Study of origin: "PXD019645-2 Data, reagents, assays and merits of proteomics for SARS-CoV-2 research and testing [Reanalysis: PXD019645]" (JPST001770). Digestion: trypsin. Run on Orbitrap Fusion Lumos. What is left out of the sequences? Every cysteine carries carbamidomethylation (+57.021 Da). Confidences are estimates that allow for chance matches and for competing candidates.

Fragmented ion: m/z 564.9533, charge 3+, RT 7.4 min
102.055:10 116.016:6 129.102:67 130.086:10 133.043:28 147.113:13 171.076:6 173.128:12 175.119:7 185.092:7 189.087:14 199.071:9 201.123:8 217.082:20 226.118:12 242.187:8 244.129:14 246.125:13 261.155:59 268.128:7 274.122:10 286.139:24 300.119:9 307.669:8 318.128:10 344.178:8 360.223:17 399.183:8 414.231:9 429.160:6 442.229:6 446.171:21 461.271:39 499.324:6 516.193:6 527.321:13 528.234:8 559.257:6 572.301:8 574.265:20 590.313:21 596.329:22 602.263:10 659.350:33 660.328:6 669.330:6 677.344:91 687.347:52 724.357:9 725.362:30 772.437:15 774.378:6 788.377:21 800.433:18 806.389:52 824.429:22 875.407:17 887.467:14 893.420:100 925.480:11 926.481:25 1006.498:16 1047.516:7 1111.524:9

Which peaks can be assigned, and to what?
147.113 = y1 +K | 261.155 = y2 +N | 360.223 = y3 +V | 461.271 = y4 +T | 590.313 = y5 +E | 677.344 = y6 +S | 806.389 = y7 +E | 893.420 = y8 +S | 1006.498 = y9 +L | 242.187 = b2 +LK | 414.231 = b4 +DG | 527.321 = b5 +L | 687.347 = b6 +C | 344.178 = b6^2+ | 800.433 = b7 +L | 887.467 = b8 +S | 129.102 = y1-H2O | 130.086 = y1-NH3 | 244.129 = y2-NH3 | 572.301 = y5-H2O | 788.377 = y7-H2O | 875.407 = y8-H2O | 499.324 = a5 | 659.350 = a6 | 772.437 = a7 | 173.128 = int. LS-CO | 189.087 = int. SE-CO | 199.071 = int. SE-H2O | 201.123 = int. LS | 217.082 = int. SE | 246.125 = int. LC-CO | 274.122 = int. LC | 286.139 = int. DGL | 300.119 = int. SET-H2O | 318.128 = int. SET | 446.171 = int. DGLC | 102.055 = E immonium | 133.043 = C(cam) immonium

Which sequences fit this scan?
LKDGLCLSESETVNK 99%